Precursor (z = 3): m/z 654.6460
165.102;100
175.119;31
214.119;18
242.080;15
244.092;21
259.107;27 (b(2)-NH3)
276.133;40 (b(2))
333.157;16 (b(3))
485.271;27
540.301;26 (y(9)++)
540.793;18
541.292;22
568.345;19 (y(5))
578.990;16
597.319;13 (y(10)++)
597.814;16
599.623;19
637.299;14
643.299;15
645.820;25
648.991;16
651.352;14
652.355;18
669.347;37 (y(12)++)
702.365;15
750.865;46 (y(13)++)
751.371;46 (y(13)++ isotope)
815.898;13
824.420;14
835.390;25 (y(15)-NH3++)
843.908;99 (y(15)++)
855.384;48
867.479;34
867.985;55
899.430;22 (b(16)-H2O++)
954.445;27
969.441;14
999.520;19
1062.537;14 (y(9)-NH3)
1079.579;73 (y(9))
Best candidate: FQGEYGSNPEERPPNLK [fairly confident]
Modified residues: none
Formula: C86H128N24O29
Calculated monoisotopic mass: 1960.9279 Da
Share of listed intensity explained: 44%
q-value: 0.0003
Neutral mass: 1960.916 Da
Order not shown by the fragments: F1-Q2, G6-S7, P9-R12, P13-K17

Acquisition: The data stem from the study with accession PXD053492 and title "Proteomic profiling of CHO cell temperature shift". The material is from Cricetulus griseus. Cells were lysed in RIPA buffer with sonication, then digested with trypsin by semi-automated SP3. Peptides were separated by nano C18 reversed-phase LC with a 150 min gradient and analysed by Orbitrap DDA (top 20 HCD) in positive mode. Recorded for this sample: strain: CHO-K1 (monoclonal antibody producing); material: cells; medium: SFM-II; treatment: temperature shift to 31 °C. Protease: trypsin. How were the spectra acquired? On Orbitrap Eclipse, using HCD.